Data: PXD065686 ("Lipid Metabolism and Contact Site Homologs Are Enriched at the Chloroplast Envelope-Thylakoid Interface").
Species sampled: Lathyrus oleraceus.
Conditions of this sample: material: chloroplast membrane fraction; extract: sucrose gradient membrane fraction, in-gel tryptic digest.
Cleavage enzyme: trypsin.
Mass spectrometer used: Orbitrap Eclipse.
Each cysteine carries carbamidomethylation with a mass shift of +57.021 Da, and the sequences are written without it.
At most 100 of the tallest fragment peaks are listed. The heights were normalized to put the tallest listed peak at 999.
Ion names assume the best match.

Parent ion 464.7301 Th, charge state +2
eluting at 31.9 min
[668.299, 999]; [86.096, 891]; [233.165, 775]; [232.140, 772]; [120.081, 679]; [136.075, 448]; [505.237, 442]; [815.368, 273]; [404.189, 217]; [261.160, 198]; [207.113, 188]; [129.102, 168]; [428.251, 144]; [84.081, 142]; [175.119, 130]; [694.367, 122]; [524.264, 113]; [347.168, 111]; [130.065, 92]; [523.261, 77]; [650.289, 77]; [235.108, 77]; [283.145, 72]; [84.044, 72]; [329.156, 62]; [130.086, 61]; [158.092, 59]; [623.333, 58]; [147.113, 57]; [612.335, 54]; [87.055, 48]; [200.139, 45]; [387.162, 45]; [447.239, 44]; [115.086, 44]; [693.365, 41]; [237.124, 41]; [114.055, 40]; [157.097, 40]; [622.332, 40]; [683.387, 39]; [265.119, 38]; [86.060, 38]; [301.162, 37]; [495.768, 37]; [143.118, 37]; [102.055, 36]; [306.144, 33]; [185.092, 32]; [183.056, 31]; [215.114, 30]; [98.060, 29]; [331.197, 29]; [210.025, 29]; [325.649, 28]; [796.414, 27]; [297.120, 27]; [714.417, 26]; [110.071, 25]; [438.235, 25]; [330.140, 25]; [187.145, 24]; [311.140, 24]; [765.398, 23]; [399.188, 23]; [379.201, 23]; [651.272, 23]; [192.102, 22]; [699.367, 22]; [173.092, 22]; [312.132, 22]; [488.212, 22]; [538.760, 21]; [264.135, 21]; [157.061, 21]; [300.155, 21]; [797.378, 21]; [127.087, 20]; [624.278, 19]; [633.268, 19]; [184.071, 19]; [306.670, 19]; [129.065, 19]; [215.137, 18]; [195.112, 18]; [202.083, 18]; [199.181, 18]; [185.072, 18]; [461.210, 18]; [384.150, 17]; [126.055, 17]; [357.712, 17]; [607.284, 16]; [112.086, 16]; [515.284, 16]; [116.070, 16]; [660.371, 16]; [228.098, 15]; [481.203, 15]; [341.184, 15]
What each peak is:
  175.119 y1 +R
  232.140 y2 +G
  347.168 y3 +N(+0.98)
  404.189 y4 +G
  505.237 y5 +T
  668.299 y6 +Y
  815.368 y7 +F
  261.160 b2 +IF
  158.092 y1-NH3
  215.114 y2-NH3
  329.156 y3-H2O
  330.140 y3-NH3
  387.162 y4-NH3
  488.212 y5-NH3
  650.289 y6-H2O
  651.272 y6-NH3
  325.649 y6-H2O²⁺
  233.165 a2
  237.124 int. YT-CO
  265.119 int. YT
  283.145 int. FY-CO
  311.140 int. FY
  86.096 imm(L/I)
  112.086 imm(R-NH3)
  120.081 imm(F)
  136.075 imm(Y)
Top candidate: IFYTGN(+0.98)GR (99%)
Mods: deamidation on N6
Elemental formula: C42H61N11O13
Cleavages seen: 7 of 7
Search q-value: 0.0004
Stretches of unproven order: none